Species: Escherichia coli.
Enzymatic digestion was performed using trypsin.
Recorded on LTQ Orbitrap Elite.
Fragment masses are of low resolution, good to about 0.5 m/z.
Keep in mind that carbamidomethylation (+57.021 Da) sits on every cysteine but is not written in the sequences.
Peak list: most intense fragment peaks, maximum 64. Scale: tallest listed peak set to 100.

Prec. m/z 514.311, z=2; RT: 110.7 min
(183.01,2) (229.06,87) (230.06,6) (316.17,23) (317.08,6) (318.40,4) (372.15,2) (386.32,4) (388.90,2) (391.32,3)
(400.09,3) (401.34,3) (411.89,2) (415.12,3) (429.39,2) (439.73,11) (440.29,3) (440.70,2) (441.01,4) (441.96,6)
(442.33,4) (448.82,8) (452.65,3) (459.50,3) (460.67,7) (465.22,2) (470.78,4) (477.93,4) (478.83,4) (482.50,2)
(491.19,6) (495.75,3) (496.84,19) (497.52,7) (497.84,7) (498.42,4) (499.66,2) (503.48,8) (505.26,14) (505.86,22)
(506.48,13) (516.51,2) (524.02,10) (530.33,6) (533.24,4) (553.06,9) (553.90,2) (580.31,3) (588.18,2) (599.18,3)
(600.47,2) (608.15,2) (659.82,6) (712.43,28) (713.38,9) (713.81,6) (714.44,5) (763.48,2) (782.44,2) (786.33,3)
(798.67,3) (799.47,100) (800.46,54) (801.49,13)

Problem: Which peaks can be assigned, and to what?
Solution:
229.06,y2+
316.17,y3+
530.33,y5+
712.43,b6+
799.47,b7+
782.44,b7-NH3+
505.26,parent-H2O++
713.38,b6+ 13C
800.46,b7+ 13C

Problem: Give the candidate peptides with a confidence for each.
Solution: RVEITLSPL (confident, 99%)

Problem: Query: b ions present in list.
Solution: b6 and b7.

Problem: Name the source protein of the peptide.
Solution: Probable lipoprotein YiaD (yiaD, P37665), residues 211 to 219.